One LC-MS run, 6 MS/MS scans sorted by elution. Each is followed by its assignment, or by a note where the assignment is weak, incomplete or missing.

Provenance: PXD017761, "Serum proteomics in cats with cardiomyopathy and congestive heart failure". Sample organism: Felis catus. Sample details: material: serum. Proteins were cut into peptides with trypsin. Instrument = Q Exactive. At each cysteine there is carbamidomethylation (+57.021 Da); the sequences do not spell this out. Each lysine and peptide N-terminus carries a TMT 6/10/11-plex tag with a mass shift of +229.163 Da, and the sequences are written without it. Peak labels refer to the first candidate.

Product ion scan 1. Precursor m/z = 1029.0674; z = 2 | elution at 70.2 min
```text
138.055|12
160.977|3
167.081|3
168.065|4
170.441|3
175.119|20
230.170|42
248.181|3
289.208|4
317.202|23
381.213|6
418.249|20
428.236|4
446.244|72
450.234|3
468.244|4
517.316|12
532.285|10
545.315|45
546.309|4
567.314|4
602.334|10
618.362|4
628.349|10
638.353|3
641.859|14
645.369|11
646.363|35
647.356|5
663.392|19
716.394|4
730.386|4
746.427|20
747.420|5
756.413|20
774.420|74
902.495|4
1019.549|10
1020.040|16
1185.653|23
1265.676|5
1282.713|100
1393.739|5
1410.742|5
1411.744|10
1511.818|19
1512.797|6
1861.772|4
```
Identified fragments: -
Candidates: no reliable match

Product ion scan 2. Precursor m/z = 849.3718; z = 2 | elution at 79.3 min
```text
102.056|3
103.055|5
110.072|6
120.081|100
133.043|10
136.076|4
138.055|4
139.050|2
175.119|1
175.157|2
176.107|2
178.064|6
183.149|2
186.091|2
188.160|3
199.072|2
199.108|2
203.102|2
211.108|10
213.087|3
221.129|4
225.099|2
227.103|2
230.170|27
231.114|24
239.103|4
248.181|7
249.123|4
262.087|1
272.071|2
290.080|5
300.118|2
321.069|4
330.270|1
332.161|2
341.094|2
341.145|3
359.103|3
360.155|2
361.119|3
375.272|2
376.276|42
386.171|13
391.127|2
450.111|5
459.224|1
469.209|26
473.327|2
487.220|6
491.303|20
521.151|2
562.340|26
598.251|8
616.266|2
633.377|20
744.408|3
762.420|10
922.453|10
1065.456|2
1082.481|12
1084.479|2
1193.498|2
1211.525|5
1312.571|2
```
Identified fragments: -
Candidates: not identified

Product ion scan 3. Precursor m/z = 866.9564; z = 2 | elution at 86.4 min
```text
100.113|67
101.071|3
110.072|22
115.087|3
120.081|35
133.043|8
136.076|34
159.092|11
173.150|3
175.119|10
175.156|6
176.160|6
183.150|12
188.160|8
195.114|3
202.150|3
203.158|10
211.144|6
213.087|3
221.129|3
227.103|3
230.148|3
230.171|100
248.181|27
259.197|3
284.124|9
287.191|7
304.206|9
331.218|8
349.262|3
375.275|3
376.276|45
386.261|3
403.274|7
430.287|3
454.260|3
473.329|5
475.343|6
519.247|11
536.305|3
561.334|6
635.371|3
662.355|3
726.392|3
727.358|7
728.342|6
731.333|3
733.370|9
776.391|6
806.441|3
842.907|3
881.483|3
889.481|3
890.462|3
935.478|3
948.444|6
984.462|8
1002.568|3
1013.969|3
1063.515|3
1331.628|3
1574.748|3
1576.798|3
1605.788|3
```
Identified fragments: 175.119 (y1) | 519.247 (y4) | 731.333 (y6) | 287.191 (b1) | 662.355 (b4) | 776.391 (b5) | 889.481 (b6) | 1002.568 (b7) | 1331.628 (y11-H2O) | 259.197 (a1) | 120.081 (immonium F) | 230.171 (cleaved tag)
Candidates:
* GPMFNLLPDETNR	45%

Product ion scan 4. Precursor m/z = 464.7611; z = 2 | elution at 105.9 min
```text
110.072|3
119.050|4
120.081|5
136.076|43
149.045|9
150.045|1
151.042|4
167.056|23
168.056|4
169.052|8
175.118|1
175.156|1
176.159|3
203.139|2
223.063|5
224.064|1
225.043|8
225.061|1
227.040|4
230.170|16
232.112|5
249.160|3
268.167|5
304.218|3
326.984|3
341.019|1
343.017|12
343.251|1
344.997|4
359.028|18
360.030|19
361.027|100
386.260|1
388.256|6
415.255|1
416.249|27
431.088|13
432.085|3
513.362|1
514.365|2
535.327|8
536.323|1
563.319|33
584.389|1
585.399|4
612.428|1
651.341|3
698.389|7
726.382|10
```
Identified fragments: -
Candidates: none found

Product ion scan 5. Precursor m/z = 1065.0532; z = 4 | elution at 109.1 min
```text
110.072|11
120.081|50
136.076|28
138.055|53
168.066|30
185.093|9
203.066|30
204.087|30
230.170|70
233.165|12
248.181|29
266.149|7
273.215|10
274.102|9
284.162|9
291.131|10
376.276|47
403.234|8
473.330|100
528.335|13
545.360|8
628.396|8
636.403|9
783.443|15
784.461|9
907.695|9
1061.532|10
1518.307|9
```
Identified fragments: -
Candidates: none found

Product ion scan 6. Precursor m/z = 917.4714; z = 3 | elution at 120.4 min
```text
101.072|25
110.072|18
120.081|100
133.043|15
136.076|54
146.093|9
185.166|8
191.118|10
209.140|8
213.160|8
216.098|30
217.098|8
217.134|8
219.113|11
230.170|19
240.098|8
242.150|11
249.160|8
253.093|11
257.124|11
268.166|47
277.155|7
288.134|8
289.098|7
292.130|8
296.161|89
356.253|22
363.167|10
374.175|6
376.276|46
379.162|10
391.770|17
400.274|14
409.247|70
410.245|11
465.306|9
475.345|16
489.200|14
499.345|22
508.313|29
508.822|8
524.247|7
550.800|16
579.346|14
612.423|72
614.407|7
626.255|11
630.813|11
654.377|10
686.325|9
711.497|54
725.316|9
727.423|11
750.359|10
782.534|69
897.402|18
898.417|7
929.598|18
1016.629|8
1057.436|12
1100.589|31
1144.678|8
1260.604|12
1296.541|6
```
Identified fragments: -
Candidates: unknown